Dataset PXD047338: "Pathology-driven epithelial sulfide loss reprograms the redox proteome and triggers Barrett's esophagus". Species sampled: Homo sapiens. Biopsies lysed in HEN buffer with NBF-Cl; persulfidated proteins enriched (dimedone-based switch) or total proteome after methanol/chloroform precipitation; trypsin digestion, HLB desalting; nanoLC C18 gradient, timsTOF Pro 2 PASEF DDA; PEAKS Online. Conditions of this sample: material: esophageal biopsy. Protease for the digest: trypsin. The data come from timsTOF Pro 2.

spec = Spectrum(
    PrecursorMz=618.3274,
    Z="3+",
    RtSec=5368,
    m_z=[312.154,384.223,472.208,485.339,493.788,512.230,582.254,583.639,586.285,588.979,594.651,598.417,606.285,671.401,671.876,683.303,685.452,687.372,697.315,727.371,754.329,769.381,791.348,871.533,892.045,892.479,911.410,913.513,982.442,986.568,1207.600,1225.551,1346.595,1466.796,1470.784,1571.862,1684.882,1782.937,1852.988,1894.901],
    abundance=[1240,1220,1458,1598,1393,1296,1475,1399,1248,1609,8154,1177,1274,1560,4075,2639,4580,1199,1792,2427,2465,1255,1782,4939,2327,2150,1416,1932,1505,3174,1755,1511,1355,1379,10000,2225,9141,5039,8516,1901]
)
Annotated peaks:
- 485.34: y4
- 598.42: y5
- 685.45: y6
- 871.53: y7
- 986.57: y8
- 493.79: y8(2+)
- 1470.78: y13
- 1684.88: y15
- 594.65: y16(3+)
- 512.23: b5
- 697.32: b7
- 754.33: b8
- 982.44: b10
- 727.37: y13-NH3(2+)
- 312.15: internal PDV
Putative IDs: {"APDVEGQGLDWSLKIPK": "99%"}
PTMs: none
Elemental formula: C84H133N21O26
Theoretical neutral mass: 1851.9731 Da
Bond coverage: 11 of 16
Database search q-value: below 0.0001
Species: Homo sapiens
Neutral mass: 1851.960 Da